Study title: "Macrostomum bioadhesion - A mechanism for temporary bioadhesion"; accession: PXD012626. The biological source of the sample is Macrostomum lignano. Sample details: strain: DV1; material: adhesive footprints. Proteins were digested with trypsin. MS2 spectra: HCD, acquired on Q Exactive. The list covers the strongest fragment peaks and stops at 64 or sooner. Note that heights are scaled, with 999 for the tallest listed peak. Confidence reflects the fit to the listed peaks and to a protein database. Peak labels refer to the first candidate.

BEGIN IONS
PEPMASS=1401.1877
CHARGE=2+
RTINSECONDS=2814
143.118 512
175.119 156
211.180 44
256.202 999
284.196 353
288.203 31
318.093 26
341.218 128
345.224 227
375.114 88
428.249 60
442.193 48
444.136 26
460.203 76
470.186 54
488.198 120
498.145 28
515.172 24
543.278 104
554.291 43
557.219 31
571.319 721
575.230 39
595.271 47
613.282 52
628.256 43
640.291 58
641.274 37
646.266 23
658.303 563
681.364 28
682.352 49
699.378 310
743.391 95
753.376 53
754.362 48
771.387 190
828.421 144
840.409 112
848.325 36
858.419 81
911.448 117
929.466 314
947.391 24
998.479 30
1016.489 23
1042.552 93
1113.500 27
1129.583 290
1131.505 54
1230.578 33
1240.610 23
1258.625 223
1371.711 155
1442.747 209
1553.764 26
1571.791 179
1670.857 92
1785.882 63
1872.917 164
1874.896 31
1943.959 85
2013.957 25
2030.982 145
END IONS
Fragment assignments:
175.119,y1
288.203,y2
345.224,y3
571.319,y5
699.378,y6
828.421,y7
1042.552,y9
1129.583,y10
1258.625,y11
1371.711,y12
1442.747,y13
1571.791,y14
1670.857,y15
1785.882,y16
1943.959,y18
2030.982,y19
284.196,b2
341.218,b3
428.249,b4
543.278,b5
658.303,b6
771.387,b7
858.419,b8
1016.489,b10
1131.505,b11
1230.578,b12
1872.917,b18
554.291,y5-NH3
681.364,y6-H2O
682.352,y6-NH3
1240.610,y11-H2O
2013.957,y19-NH3
640.291,b6-H2O
753.376,b7-H2O
840.409,b8-H2O
911.448,b9-H2O
998.479,b10-H2O
1113.500,b11-H2O
143.118,a1
256.202,a2
743.391,a7
318.093,internal SDD
375.114,internal GSDD
Proposed sequence: (+57.02)-LIGSDDISASDVEALESLTEQPEGLR (fair, 70%)
Observed mass: 2800.361 Da